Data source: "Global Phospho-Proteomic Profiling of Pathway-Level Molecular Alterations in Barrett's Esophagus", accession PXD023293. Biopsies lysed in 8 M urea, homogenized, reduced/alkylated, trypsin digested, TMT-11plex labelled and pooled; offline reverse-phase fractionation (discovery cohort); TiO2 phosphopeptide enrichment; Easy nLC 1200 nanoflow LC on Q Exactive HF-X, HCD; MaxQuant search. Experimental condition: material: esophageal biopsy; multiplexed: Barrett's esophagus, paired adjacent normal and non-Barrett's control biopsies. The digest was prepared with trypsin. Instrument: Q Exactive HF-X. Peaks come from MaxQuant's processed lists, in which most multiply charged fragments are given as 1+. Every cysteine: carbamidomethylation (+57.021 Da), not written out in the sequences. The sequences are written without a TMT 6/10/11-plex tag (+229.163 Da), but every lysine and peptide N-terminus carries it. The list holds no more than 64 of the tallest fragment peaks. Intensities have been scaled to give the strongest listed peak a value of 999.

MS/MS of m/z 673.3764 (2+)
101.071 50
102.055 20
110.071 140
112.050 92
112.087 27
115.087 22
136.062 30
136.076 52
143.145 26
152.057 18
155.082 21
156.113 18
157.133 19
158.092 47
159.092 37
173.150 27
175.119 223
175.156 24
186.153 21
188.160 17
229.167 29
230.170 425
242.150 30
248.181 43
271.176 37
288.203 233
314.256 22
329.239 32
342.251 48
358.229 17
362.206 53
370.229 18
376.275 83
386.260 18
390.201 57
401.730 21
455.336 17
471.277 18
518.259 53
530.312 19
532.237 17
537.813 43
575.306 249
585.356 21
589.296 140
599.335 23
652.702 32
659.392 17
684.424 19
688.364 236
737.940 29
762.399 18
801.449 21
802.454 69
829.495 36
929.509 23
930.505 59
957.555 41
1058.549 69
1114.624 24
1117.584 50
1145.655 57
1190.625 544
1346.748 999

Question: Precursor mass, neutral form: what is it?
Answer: A neutral mass of 1344.738 Da follows from (m/z − 1.00728) × 2.

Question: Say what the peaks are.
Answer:
y1 175.119
y2 288.203
b1 390.201
b2 518.259
b3 589.296
b4 688.364
b5 801.449
b6 929.509
b7 1058.549
y1-17 158.092
y2-17 271.176
y6-18^2 370.229
a1 362.206
imm. Q 101.071
imm. E 102.055
imm. R-17 112.087
whole tag 230.170

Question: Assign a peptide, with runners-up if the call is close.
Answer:
- CQAVIQELR | 99%

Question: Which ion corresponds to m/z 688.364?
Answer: The m/z 688.364 peak is b4, meaning the first 4 residues (CQAV), charge 1+.

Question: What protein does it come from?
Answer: Cx9C motif-containing protein 4 (CMC4, P56277), residues 28 to 36.

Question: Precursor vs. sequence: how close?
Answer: Calculated m/z: 673.3766; error: -0.3 ppm.